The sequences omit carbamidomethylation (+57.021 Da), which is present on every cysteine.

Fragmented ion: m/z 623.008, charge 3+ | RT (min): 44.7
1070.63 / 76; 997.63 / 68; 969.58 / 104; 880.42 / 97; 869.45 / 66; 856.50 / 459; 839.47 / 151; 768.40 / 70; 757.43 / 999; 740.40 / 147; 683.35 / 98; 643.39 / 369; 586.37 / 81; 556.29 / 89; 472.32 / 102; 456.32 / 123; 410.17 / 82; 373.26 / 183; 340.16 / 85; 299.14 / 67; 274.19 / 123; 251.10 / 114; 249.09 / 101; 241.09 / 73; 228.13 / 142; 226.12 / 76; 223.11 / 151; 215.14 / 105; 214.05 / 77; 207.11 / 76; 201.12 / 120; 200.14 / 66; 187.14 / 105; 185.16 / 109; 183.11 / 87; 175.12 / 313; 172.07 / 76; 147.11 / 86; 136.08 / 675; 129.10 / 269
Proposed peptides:
#1 LNGSVYYTLVNGNVVVR - 99%
Modified residues: none | Formula: C84H135N23O25 | Share of listed intensity explained: 68% | Species: Acetivibrio thermocellus | Observed mass: 1866.002 Da
Ions assigned: 757.43: y7; 136.08: immonium Y; 856.50: y8; 643.39: y6; 175.12: y1; 373.26: y3; 839.47: y8-NH3; 740.40: y7-NH3; 228.13: b2; 274.19: y2; 187.14: internal TL-CO; 215.14: internal TL; 969.58: y9; 472.32: y4; 880.42: b8-H2O; 586.37: y5; 1070.63: y10; 172.07: internal NG; 200.14: a2

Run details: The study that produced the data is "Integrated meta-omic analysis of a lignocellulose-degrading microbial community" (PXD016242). Recorded for this sample: organism: SEM1b microbial consortium (Ruminiclostridium thermocellum, Coprothermobacter proteolyticus, Methanothermobacter thermautotrophicus and others); material: cells from culture; medium: spruce cellulose medium; time: 23 h. Protein cleavage by trypsin. Acquired on Q Exactive with HCD.